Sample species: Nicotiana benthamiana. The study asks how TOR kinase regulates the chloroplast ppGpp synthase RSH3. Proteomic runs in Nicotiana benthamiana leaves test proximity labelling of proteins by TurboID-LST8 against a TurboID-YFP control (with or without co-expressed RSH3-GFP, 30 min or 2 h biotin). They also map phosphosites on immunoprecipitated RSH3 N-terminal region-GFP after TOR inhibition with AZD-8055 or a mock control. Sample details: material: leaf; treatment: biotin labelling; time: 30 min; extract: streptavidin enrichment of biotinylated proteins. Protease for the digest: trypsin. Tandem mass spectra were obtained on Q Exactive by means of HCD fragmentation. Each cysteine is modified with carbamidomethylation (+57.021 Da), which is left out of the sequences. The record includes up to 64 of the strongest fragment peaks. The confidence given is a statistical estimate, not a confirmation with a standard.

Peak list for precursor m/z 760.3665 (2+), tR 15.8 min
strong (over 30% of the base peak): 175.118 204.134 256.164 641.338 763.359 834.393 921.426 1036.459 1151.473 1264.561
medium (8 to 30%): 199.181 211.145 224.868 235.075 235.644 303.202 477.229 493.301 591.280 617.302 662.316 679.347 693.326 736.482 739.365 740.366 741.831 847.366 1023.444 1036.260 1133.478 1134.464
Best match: AAIIDDSATANENSK
Chance of being right: 0.99
PTMs: none | Formula: C61H102N18O27 | Calculated mass: 1518.7162 Da | Error: +1.5 ppm | Bonds covered: 9 of 14 | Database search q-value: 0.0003 | Measured neutral mass: 1518.718 Da
Ions assigned: {"477.229": "y4", "591.280": "y5 +N", "662.316": "y6 +A", "763.359": "y7 +T", "834.393": "y8 +A", "921.426": "y9 +S", "1036.459": "y10 +D", "1151.473": "y11 +D", "1264.561": "y12 +I", "256.164": "b3 +AAI", "1133.478": "y11-H2O", "1134.464": "y11-NH3", "739.365": "b8-H2O"}